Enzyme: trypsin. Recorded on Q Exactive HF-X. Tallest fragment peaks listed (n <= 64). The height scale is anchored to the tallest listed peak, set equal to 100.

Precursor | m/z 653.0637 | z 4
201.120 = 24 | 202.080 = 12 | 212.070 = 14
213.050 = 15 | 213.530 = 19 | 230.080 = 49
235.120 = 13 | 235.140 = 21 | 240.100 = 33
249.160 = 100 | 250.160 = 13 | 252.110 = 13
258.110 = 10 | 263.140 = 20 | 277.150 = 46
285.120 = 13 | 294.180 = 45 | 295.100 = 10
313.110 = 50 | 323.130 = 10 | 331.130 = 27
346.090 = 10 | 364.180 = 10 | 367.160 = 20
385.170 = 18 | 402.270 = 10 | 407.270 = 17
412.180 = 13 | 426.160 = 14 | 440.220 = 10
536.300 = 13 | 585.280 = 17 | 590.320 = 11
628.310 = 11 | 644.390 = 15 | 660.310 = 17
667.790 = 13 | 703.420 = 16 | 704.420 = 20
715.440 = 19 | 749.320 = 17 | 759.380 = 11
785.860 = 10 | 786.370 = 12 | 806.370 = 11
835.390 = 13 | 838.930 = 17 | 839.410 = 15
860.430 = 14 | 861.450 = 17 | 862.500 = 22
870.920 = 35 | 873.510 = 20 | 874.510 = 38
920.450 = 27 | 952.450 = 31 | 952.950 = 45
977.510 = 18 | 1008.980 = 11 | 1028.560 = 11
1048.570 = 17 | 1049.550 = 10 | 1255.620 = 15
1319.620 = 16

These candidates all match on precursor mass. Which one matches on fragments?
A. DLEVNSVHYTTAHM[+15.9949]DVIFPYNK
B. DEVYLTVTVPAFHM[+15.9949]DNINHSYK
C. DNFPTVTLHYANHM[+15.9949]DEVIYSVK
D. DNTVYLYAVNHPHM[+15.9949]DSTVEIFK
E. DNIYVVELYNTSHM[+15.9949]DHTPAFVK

D
Ion matches (b and y): 0 for A, 0 for B, 1 for C, 12 for D and 1 for E.

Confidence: high
Peak annotations: 294.18 -> y2 +FK; 407.27 -> y3 +I; 536.30 -> y4 +E; 1319.62 -> y11; 660.31 -> y11++; 785.86 -> y13++ +NH; 835.39 -> y14++ +V; 870.92 -> y15++ +A; 952.45 -> y16++ +Y; 1008.98 -> y17++ +L; 230.08 -> b2 +DN; 331.13 -> b3 +T; 277.15 -> y2-NH3; 920.45 -> y8-H2O; 1255.62 -> y11-CH4SO; 212.07 -> b2-H2O; 213.05 -> b2-NH3; 313.11 -> b3-H2O; 412.18 -> b4-H2O; 202.08 -> a2; 952.95 -> y16++ isotope